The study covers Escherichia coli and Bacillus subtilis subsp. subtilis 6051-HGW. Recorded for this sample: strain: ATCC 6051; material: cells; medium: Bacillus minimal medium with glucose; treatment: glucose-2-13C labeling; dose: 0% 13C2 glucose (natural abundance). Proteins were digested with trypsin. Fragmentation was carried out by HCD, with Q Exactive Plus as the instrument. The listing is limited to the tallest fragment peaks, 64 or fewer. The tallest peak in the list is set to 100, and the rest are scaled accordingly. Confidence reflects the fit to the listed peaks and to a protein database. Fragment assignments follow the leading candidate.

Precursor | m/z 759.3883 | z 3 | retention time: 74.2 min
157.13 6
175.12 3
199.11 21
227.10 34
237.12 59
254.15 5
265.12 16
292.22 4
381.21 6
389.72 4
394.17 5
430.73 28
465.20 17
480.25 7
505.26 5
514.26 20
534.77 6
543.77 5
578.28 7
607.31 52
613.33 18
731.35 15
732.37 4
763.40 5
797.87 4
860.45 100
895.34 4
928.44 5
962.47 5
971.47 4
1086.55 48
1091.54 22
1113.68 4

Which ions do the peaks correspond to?
mz,ion
381.21,y3
607.31,y5
763.40,y7
860.45,y8
430.73,y8++
1086.55,y10
543.77,y10++
265.12,b2
394.17,b3
465.20,b4
578.28,b5
1091.54,b10
971.47,y9-H2O
534.77,y10-H2O++
480.25,b9-H2O++
237.12,a2
199.11,internal-PE-CO
227.10,internal-PE
254.15,internal-PGV

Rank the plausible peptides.
TYEAIVKGDNVPEPGVPESFK (almost certain, 99%)

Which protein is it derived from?
DNA-directed RNA polymerase subunit beta (rpoB, P37870, Bacillus subtilis), residues 1109 to 1129.

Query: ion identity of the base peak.
The ion observed at m/z 860.45 is y8. It represents the last 8 residues (PGVPESFK), charge 1+.

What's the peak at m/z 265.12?
m/z: 265.12 | Ion: b2 | Description: the first 2 residues (TY), charge 1+